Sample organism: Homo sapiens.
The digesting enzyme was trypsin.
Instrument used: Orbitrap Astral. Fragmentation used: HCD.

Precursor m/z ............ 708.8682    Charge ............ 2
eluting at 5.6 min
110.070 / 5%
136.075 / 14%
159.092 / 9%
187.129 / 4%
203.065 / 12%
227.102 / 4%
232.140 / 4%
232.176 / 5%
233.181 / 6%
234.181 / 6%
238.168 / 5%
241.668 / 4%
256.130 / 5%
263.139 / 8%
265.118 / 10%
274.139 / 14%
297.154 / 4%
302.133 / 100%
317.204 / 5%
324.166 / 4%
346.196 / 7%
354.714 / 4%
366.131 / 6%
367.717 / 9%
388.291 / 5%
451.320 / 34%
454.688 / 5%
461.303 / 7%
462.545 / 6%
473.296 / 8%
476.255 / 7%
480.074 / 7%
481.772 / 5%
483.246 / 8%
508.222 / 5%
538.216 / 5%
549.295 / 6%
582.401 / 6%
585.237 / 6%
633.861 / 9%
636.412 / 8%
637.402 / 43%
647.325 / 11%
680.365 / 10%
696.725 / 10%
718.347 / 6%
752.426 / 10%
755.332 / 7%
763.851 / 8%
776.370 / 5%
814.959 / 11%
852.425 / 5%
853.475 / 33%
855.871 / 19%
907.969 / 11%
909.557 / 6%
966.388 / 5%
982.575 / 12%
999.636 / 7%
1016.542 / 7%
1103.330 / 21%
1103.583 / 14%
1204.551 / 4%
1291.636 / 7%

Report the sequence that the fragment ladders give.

The precursor m/z of 708.8682 at charge 2+ translates to a neutral mass of 1415.722 Da.

We read the y series from the C-terminus, starting from water plus a proton (19.018):
y1 451.320: +432.302 = K(+304.21)
y2 637.402: +186.082 = W
y3 752.426: +115.024 = D
y4 853.475: +101.049 = T
y5 1016.542: +163.067 = Y
Gap between the last y ion and the whole peptide (MH+): 400.19 = an unassigned stretch

With a proton (1.007) as the starting point, the b ladder from the N-terminus reads:
b2 203.065: +202.058 = a gap that may be A + M, or D + S (this step gives no order)
b3 302.133: +99.068 = V

Joining the ladders at b 302.133 and y 1016.542: 99.06 = V

That gives [gap 202.058]VVYTDWK(+304.21); these steps do not settle the rest.

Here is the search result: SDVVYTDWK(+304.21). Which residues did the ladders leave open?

Gap 202.058 -> SD (202.059)
Calculated mass 1415.726 Da; observed 1415.722 Da.

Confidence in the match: 99%
Labelled peaks:
  451.320 y1
  637.402 y2
  752.426 y3
  853.475 y4
  1016.542 y5
  203.065 b2
  302.133 b3
  549.295 y6-H2O++
  274.139 a3
  263.139 int(VY)
  265.118 int(YT)
  136.075 Imm-Y
  159.092 Imm-W